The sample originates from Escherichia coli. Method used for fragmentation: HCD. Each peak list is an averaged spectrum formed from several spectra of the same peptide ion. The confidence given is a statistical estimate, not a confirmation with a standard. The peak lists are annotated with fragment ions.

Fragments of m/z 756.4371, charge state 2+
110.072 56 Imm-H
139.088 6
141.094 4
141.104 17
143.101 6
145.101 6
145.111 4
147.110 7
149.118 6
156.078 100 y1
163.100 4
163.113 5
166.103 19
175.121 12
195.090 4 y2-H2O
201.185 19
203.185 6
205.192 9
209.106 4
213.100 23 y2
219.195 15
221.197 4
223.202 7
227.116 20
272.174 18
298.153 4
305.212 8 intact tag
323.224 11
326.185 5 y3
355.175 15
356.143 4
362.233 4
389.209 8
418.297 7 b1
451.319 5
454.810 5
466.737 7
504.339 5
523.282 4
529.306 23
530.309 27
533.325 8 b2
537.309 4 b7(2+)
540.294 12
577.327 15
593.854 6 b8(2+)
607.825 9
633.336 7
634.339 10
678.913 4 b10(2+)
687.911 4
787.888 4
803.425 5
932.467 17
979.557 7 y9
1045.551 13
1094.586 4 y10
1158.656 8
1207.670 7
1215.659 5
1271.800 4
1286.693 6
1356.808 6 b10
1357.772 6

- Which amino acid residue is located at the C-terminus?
  The residue is histidine (H).

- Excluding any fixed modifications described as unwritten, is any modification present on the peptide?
  Yes, namely an iTRAQ 8-plex tag on the N-terminus.

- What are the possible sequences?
  #1 [iTRAQ8plex]-LDGRPVMIIGH (prob. 0.99)